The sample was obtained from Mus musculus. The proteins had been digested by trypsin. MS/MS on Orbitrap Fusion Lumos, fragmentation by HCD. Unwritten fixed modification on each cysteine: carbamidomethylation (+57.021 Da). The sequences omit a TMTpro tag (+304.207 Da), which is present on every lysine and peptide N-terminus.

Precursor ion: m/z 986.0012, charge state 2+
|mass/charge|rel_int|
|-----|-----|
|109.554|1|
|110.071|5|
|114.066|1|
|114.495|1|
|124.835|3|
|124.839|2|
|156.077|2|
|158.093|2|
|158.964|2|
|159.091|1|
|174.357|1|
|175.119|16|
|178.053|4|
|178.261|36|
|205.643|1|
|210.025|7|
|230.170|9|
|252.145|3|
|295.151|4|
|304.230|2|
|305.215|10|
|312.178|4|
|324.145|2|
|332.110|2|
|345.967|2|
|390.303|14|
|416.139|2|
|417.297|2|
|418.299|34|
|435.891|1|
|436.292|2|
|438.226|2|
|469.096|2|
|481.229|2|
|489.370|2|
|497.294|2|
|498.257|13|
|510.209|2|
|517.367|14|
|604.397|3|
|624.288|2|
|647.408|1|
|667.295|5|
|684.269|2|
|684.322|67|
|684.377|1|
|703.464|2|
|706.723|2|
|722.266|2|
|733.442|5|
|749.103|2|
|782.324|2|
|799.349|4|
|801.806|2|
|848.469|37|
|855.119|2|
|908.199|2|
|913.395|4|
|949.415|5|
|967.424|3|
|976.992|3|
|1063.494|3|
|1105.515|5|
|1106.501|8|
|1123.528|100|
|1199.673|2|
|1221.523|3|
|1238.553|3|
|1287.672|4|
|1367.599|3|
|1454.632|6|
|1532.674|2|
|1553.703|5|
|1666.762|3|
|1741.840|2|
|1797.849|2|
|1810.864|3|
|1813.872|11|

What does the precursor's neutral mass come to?
The neutral mass is 1969.988 Da, from (m/z − 1.00728) × 2.

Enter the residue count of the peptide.
14 residues in total.

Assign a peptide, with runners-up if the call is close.
LVSEDPINDGEWHR
Probability correct: 99%
Runners-up: none found

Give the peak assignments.
110.071 -> immonium H; 158.093 -> y1-NH3+; 159.091 -> immonium W; 175.119 -> y1+; 295.151 -> y2-NH3+; 305.215 -> whole tag; 312.178 -> y2+; 324.145 -> internal-WH; 332.110 -> internal-SED; 390.303 -> a1+; 416.139 -> internal-NDGE; 418.299 -> b1+; 481.229 -> y3-NH3+; 489.370 -> a2+; 498.257 -> y3+; 510.209 -> internal-GEWH; 517.367 -> b2+; 604.397 -> b3+; 667.295 -> y5-NH3+; 684.322 -> y5+; 733.442 -> b4+; 782.324 -> y6-NH3+; 799.349 -> y6+; 848.469 -> b5+; 913.395 -> y7+; 976.992 -> p-H2O++; 1105.515 -> y9-H2O+; 1106.501 -> y9-NH3+; 1123.528 -> y9+; 1221.523 -> y10-NH3+; 1238.553 -> y10+; 1287.672 -> b9+; 1367.599 -> y11+; 1454.632 -> y12+; 1553.703 -> y13+

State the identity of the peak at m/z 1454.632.
m/z: 1454.632 | Ion: y12+ | Description: the last 12 residues (SEDPINDGEWHR), charge 1+

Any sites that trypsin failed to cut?
None present.

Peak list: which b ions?
b1, b2, b3, b4, b5 and b9.